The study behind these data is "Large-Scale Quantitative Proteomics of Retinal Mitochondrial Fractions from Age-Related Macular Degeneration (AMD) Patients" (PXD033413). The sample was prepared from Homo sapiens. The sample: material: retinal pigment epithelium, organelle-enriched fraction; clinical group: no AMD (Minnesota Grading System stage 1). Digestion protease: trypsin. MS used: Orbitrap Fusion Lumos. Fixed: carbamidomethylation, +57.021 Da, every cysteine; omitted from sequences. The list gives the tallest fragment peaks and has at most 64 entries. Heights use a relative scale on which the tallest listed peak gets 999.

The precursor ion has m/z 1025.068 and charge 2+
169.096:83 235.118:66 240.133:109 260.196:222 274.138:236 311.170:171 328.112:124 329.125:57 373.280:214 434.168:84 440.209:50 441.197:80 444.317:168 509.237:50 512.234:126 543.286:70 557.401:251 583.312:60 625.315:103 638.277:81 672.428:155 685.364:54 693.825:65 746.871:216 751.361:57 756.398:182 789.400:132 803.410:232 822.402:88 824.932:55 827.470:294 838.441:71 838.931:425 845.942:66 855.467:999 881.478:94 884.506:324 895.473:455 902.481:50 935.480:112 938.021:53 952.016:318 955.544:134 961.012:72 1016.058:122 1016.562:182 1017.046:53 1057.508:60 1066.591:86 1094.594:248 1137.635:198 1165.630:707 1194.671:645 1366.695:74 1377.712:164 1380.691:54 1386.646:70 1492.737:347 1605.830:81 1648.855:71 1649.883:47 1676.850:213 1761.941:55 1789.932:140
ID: KREEAAAVPAAAPDDLALLK
Assignment confidence: 0.99
Monoisotopic mass: 2048.1266 Da
Matched intensity: 84%
Bond coverage: 13 of 19
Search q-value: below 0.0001
From protein: Protein LYRIC (MTDH, Q86UE4)
Residues: 88-107
Taxon: Homo sapiens
Fragment matches:
169.096 83 internal-PA
235.118 66 none
240.133 109 internal-PAA
260.196 222 y2+
274.138 236 none
311.170 171 internal-PAAA
328.112 124 internal-PDD
329.125 57 none
373.280 214 y3+
434.168 84 none
440.209 50 none
441.197 80 internal-PDDL
444.317 168 y4+
509.237 50 none
512.234 126 internal-PDDLA
543.286 70 b4+
557.401 251 y5+
583.312 60 b12++
625.315 103 internal-PDDLAL
638.277 81 none
672.428 155 y6+
685.364 54 b6+
693.825 65 none
746.871 216 b15++
751.361 57 none
756.398 182 b7+
789.400 132 none
803.410 232 b16++
822.402 88 none
824.932 55 none
827.470 294 a8+
838.441 71 b8-NH3+
838.931 425 b17++
845.942 66 none
855.467 999 b8+
881.478 94 none
884.506 324 y8+
895.473 455 b18++
902.481 50 none
935.480 112 none
938.021 53 none
952.016 318 b19++
955.544 134 y9+
961.012 72 y19++
1016.058 122 precursor-H2O++
1016.562 182 precursor-NH3++
1017.046 53 none
1057.508 60 none
1066.591 86 a11+
1094.594 248 b11+
1137.635 198 a12+
1165.630 707 b12+
1194.671 645 y12+
1366.695 74 none
1377.712 164 b14+
1380.691 54 none
1386.646 70 none
1492.737 347 b15+
1605.830 81 b16+
1648.855 71 a17+
1649.883 47 none
1676.850 213 b17+
1761.941 55 a18+
1789.932 140 b18+